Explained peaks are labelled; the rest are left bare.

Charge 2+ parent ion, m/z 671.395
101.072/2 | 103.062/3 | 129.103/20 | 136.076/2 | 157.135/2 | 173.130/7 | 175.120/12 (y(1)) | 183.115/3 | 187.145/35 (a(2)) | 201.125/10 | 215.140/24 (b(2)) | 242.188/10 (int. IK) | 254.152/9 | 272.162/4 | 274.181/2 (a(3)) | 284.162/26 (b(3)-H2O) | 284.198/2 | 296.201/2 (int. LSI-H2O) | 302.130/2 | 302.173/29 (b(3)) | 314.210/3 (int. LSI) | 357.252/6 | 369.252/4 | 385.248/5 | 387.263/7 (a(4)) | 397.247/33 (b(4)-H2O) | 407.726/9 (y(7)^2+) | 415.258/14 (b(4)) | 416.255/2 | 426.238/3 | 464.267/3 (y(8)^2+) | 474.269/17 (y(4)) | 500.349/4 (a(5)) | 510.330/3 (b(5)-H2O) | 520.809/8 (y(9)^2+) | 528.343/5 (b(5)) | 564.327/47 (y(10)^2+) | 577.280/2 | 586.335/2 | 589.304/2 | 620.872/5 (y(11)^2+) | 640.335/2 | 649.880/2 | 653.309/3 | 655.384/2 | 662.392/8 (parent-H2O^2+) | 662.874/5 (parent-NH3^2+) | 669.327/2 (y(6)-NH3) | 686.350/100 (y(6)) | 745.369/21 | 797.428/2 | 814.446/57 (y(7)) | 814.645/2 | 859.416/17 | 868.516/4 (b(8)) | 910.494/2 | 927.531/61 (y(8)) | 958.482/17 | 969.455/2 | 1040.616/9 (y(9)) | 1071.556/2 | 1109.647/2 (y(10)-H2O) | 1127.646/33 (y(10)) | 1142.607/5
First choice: TLSIIKPDAVER (high)
Mods: none | Molecular formula: C59H104N16O19 | Bonds covered: 8 of 11 | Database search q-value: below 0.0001 | Protein: Nucleoside diphosphate kinase (ndk, A0A4V0YQQ5) | Location: 4-15 | Precursor neutral mass: 1340.775 Da | Stretches of unproven order: P7-D8, A9-E11
Another precursor seems to contribute: VTAIVNPASSPMR (2+), giving b(2) 201.125, b(3) 272.162, b(4) 385.248, y(5) 577.280, y(7) 745.369, y(8) 859.416, y(9) 958.482, y(11) 1142.607

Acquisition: Sample conditions: material: cells; genotype: wild type; treatment: electron donor: ethanol; dose: 20 mM; medium: sulfate basal medium with cobalt and vitamin B12; time: mid-exponential phase. Proteins were proteolysed with trypsin. The measurements used Orbitrap Exploris 480 as the mass spectrometer and HCD for fragmentation.